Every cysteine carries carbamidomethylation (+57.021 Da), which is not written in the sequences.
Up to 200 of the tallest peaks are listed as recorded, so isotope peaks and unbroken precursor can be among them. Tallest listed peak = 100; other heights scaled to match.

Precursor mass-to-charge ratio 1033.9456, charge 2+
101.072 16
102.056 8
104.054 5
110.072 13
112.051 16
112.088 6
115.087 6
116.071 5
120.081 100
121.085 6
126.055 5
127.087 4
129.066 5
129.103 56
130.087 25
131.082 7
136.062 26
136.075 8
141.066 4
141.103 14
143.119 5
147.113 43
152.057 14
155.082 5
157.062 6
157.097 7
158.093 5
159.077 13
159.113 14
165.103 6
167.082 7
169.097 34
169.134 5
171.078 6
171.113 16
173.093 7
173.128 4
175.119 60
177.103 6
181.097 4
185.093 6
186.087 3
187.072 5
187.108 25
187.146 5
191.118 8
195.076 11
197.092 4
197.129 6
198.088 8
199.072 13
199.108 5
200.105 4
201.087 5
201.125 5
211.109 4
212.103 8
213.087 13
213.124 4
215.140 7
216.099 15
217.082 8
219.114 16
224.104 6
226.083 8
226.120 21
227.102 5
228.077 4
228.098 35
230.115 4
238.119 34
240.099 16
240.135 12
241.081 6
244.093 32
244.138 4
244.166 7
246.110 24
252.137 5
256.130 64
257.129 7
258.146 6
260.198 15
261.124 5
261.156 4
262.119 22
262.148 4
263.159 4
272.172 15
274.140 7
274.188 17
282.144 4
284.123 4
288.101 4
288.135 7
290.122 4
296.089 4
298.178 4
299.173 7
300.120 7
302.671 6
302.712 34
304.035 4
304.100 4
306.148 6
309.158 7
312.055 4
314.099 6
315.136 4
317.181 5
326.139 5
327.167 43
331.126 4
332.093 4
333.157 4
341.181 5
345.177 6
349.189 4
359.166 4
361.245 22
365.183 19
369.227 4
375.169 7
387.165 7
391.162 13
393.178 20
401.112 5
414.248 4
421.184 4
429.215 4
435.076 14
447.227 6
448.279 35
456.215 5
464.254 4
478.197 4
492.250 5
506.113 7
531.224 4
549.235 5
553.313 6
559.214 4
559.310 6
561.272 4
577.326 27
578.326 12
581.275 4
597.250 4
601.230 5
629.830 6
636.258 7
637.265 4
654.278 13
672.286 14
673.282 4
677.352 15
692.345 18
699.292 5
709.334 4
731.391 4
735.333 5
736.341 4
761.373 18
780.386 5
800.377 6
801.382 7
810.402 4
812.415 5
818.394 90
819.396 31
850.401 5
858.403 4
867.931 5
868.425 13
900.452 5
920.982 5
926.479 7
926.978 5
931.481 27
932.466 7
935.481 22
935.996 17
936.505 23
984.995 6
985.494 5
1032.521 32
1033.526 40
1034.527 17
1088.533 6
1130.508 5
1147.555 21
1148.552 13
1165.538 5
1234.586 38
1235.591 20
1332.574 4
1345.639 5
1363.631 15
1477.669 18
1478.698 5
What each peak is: 102.056 is immonium E, 120.081 is immonium F, 121.085 is immonium F isotope, 129.103 is y(1)-18, 130.087 is y(1)-17, 131.082 is SA-28 internal, 141.066 is SA-18 internal, 143.119 is LG-28 internal, 147.113 is y(1), 159.077 is SA internal, 159.113 is a(2), 169.097 is b(2)-18, 171.113 is LG internal, 187.108 is b(2), 187.146 is TL-28 internal, 191.118 is AF-28 internal, 197.129 is TL-18 internal, 199.072 is ES-18 internal, 215.140 is TL internal, 216.099 is NE-28 internal, 217.082 is ES internal, 219.114 is AF internal, 226.083 is NE-18 internal, 228.098 is SSA-18 internal, 244.093 is NE internal, 246.110 is SSA internal, 256.130 is b(3)-18, 257.129 is b(3)-18 isotope, 260.198 is y(2), 262.119 is FN internal, 274.140 is b(3), 288.135 is SAF-18 internal, 306.148 is SAF internal, 317.181 is a(4), 327.167 is b(4)-18, 331.126 is NES internal, 333.157 is AFN internal, 345.177 is b(4), 361.245 is y(3), 391.162 is FNE internal, 393.178 is SSAF internal, 448.279 is y(4), 464.254 is a(5), 478.197 is FNES internal, 492.250 is b(5), 559.310 is y(5)-18, 577.326 is y(5), 578.326 is y(5) isotope, 692.345 is y(6), 735.333 is b(7), 736.341 is b(7) isotope, 761.373 is y(7)-98, 818.394 is y(8)-98, 819.396 is y(8)-98 isotope, 931.481 is y(9)-98, 1130.508 is y(10), 1147.555 is y(11)-98, 1148.552 is y(11)-98 isotope, 1234.586 is y(12)-98, 1235.591 is y(12)-98 isotope, 1363.631 is y(13)-98, 1477.669 is y(14)-98
Proposed sequence: VSSAFNESDTLGS(+79.97)DESTLK, near certain, 99%
Mods: phosphorylation on S13
Molecular formula: C82H132N21O39P
Bond coverage: 12 of 18
Neutral mass: 2065.877 Da
Order not fixed by the main ion series: V1-S2, N6-E7, S8-D9, T10-S13

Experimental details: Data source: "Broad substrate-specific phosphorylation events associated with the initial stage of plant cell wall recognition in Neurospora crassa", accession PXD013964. Derived from Neurospora crassa. Experimental condition: strain: FGSC 2489; genotype: wild type; medium: Vogel's salts, pre-grown on 2% sucrose; treatment: D-glucose; dose: 2 mM; time: 2 minute; extract: IMAC phosphopeptide enrichment. Mass spectrometer used: Q Exactive.